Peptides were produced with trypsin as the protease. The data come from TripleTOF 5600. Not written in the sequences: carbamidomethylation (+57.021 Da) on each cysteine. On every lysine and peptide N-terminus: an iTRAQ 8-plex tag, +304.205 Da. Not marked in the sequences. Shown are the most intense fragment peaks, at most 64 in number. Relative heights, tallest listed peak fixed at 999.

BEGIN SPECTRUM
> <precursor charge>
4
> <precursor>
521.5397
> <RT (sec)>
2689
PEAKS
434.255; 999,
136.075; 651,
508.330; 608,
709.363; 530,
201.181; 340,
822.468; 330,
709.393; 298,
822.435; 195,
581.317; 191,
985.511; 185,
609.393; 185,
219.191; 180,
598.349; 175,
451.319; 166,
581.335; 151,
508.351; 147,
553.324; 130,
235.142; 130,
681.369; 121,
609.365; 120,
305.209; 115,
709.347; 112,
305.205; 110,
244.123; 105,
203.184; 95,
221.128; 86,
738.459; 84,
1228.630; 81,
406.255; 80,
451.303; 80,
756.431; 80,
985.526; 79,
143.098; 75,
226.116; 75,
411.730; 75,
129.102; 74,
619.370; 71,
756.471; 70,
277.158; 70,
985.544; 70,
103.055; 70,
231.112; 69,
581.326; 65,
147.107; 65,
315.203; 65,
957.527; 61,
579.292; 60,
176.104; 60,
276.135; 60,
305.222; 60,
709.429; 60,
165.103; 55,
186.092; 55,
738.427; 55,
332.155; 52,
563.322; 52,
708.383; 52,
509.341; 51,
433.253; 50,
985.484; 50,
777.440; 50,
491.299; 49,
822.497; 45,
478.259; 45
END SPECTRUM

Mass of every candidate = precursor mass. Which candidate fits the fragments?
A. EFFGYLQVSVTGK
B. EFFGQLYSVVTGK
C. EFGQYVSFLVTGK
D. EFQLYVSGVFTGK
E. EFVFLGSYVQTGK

D

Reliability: secure, 99%
Peak assignments: 434.255 = b1, 136.075 = immonium Y, 508.330 = y2, 822.468 = b4, 709.393 = b3, 609.393 = y3, 451.319 = y1, 553.324 = a2, 681.369 = a3, 305.209 = cleaved tag, 305.205 = y3²⁺, 738.459 = y4-H2O, 1228.630 = b8, 406.255 = a1, 985.526 = b5, 756.471 = y4, 277.158 = internal LY, 581.326 = b2, 957.527 = a5, 276.135 = internal FQ, 563.322 = b2-H2O, 509.341 = y2 13C, 491.299 = y2-NH3